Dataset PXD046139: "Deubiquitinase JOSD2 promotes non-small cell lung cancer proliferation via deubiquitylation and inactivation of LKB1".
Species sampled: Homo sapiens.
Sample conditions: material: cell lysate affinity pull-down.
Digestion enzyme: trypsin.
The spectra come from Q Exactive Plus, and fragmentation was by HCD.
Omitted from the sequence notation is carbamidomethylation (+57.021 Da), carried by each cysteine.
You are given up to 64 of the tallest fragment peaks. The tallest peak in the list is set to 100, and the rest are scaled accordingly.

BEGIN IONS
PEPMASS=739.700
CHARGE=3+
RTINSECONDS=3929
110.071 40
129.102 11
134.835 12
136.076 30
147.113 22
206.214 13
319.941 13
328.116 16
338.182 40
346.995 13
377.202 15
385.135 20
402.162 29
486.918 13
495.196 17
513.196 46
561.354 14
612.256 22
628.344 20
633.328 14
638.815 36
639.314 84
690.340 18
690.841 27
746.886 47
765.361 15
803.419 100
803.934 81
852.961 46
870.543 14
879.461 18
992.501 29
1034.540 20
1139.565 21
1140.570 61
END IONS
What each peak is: 110.071 (imm(H)) | 129.102 (y1-H2O+) | 147.113 (y1+) | 328.116 (b3+) | 377.202 (y3+) | 385.135 (b4+) | 402.162 (internal DTGQ) | 513.196 (b5+) | 612.256 (b6+) | 690.340 (y12++) | 690.841 (y12++ isotope) | 746.886 (y13++) | 803.419 (y14++) | 852.961 (y15++) | 879.461 (y8-H2O+) | 1034.540 (y9+)
Peptide call: [Gln->pyro-Glu]-QDTGQVLLDMVHNHLGVTEK
Confidence in the match: highly likely
Modifications: cyclisation to pyroglutamate on the N-terminus
Matched intensity: 48%
Bond coverage: 9 of 19
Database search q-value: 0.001
From protein: Tyrosine-protein phosphatase non-receptor type 3 (PTPN3, P26045)
Residues: 48-67
Measured neutral mass: 2216.078 Da